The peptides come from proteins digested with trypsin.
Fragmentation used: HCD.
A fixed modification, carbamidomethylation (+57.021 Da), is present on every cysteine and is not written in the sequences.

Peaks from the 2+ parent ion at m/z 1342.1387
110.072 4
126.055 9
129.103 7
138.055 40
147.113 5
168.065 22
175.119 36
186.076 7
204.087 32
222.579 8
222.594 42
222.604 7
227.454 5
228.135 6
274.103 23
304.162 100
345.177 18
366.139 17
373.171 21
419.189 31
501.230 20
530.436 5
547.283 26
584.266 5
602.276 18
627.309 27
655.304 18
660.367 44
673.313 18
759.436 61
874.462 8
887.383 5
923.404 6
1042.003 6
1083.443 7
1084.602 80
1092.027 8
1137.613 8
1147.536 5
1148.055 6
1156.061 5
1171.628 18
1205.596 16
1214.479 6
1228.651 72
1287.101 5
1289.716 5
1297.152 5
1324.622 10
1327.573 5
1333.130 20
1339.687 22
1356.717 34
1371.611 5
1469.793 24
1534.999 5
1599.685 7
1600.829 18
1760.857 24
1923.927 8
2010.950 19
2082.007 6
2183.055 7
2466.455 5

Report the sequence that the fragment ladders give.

With a charge of 2+, the precursor at m/z 1342.1387 amounts to 2682.263 Da as a neutral molecule.

y ladder, read from the C-terminal end, beginning with water plus a proton (19.018):
y1 175.119: +156.101 = R
y2 304.162: +129.043 = E
y3 419.189: +115.027 = D
y4 547.283: +128.094 = K
y5 660.367: +113.084 = L/I
y6 759.436: +99.069 = V
y7 874.462: +115.026 = D
y9 1084.602: +210.140 = perhaps L/I + P (order unknown)
y10 1171.628: +87.026 = S
y11 1228.651: +57.023 = G
y12 1356.717: +128.066 = Q
y13 1469.793: +113.076 = L/I
y14 1600.829: +131.036 = M
y15 1760.857: +160.028 = C(+57.02)
y16 1923.927: +163.070 = Y
y17 2010.950: +87.023 = S
y18 2082.007: +71.057 = A
y19 2183.055: +101.048 = T
From the final y ion to the full peptide (MH+): 500.22 = residues not identified by this step

In the b series, reading runs from the N-terminus and begins at a proton (1.007):
b? 274.103: +273.096 = perhaps C(+57.02) + L/I, or S + W (order unknown)
b? 373.171: +99.068 = V
b? 501.230: +128.059 = Q
b? 602.276: +101.046 = T
b? 673.313: +71.037 = A
b? 923.404: +250.091 = perhaps S + Y (order unknown)
b? 1083.443: +160.039 = C(+57.02)
b? 1214.479: +131.036 = M
b? 1327.573: +113.094 = L/I
b? 1599.685: +272.112 = residues not identified by this step

Reading, N- to C-terminus: <273.096>VQTASYCMLQGS<210.140>DVLKDER (unresolved stretches are given as masses). Leu and Ile weigh the same, so both are written L.

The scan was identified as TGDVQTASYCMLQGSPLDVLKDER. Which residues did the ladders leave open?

273.096: TGD, 273.096 by calculation
210.140: PL, 210.137 by calculation
The peptide's calculated mass is 2682.263 Da.

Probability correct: 99%
Fragment assignments: 175.119 [y1] | 228.135 [int VQ] | 274.103 [b3] | 304.162 [y2] | 345.177 [a4] | 373.171 [b4] | 419.189 [y3] | 501.230 [b5] | 547.283 [y4] | 584.266 [b6-H2O] | 602.276 [b6] | 655.304 [b7-H2O] | 660.367 [y5] | 673.313 [b7] | 759.436 [y6] | 874.462 [y7] | 923.404 [b9] | 1083.443 [b10] | 1084.602 [y9] | 1092.027 [y19++] | 1147.536 [y20-NH3++] | 1156.061 [y20++] | 1171.628 [y10] | 1205.596 [y21++] | 1214.479 [b11] | 1228.651 [y11] | 1327.573 [b12] | 1333.130 [parent-H2O++] | 1339.687 [y12-NH3] | 1356.717 [y12] | 1469.793 [y13] | 1599.685 [b15] | 1600.829 [y14] | 1760.857 [y15] | 1923.927 [y16] | 2010.950 [y17] | 2082.007 [y18] | 2183.055 [y19]